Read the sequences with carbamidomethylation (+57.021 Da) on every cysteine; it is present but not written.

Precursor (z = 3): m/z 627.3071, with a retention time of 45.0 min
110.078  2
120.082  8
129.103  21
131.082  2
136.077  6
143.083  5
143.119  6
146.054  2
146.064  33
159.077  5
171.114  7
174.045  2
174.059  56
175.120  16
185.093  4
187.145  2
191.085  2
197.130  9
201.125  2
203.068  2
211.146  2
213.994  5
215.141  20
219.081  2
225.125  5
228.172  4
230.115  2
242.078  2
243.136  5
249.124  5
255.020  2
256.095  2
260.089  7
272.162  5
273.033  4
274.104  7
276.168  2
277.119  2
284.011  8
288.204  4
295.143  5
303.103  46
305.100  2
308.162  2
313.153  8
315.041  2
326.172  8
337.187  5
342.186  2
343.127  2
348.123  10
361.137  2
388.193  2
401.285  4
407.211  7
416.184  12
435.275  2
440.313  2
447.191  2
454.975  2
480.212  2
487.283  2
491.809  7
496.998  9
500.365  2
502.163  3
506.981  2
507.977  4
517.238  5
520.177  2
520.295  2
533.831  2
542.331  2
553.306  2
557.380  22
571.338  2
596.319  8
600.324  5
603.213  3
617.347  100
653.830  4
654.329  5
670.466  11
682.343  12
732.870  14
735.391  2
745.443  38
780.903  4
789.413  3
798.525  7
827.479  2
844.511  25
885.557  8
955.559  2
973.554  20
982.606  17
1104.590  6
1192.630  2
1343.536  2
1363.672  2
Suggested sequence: [Acetyl]-MELTGDSMEVKPIMTR
Probability correct: 0.99
Modifications: acetylation on the N-terminus
Elemental formula: C78H134N20O27S3
Calculated mass: 1878.8889 Da
Mass error: +5.6 ppm
Share of listed intensity explained: 68%
Cleavages seen: 15 of 15
Protein match: Sin3 histone deacetylase corepressor complex component SDS3 (SUDS3, Q9H7L9)
Residues: 168-183
Labelled peaks: 175.120 y1 | 276.168 y2 | 407.211 y3 | 520.295 y4 | 617.347 y5 | 745.443 y6 | 844.511 y7 | 973.554 y8 | 487.283 y8++ | 1104.590 y9 | 596.319 y10++ | 653.830 y11++ | 1363.672 y12 | 682.343 y12++ | 732.870 y13++ | 789.413 y14++ | 174.059 b1 | 303.103 b2 | 416.184 b3 | 517.238 b4 | 600.324 y5-NH3 | 827.479 y7-NH3 | 780.903 y14-NH3++ | 146.064 a1 | 388.193 a3 | 131.082 internal-TG-CO | 159.077 internal-TG | 187.145 internal-LT-CO | 191.085 internal-SM-CO | 197.130 internal-LT-H2O | 203.068 internal-DS | 211.146 internal-PI | 215.141 internal-LT | 219.081 internal-SM | 225.125 internal-EL-H2O | 228.172 internal-VK | 242.078 internal-GDS-H2O | 243.136 internal-EL | 256.095 internal-TGD-H2O | 260.089 internal-GDS | 272.162 internal-LTG | 274.104 internal-TGD | 342.186 internal-PIM | 348.123 internal-SME | 361.137 internal-TGDS | 447.191 internal-SMEV | 654.329 y11++ M+1

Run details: Species of origin: Homo sapiens. MS2 fragmentation method: HCD.